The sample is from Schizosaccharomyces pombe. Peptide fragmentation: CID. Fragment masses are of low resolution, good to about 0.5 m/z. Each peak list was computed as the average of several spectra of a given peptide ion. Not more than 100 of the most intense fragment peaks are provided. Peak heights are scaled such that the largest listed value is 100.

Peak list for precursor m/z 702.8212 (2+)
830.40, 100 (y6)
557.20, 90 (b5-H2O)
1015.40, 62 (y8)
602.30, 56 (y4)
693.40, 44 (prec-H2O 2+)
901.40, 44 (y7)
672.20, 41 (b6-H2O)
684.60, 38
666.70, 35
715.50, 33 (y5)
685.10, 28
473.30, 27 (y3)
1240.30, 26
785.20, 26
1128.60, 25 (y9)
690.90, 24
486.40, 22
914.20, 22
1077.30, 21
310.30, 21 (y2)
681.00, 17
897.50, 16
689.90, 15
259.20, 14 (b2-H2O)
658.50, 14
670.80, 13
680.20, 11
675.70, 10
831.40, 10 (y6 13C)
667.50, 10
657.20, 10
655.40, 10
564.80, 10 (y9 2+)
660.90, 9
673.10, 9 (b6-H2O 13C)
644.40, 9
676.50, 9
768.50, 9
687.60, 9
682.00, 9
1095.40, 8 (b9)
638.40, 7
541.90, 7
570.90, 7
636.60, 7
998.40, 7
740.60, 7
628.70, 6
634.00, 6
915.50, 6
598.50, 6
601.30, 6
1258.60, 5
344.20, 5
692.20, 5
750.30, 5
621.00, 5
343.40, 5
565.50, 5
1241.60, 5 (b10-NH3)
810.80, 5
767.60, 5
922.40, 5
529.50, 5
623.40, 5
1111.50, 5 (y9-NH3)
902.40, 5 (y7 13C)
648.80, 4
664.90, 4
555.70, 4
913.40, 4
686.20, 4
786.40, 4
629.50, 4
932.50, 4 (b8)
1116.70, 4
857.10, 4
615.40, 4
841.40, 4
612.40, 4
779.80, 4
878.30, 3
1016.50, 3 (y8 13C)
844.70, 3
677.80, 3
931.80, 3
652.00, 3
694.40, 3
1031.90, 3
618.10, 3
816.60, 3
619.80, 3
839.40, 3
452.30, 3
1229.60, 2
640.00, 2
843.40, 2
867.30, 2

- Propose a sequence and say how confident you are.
  #1 EM[Oxidation]INADIEYYK - 99%

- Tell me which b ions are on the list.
  b8 and b9.

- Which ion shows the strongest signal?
  What appears at m/z 830.40 is y6, namely the last 6 residues (DIEYYK), charge 1+.

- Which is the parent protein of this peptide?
  Septin homolog spn3 (spn3, P48008), residues 176 to 186.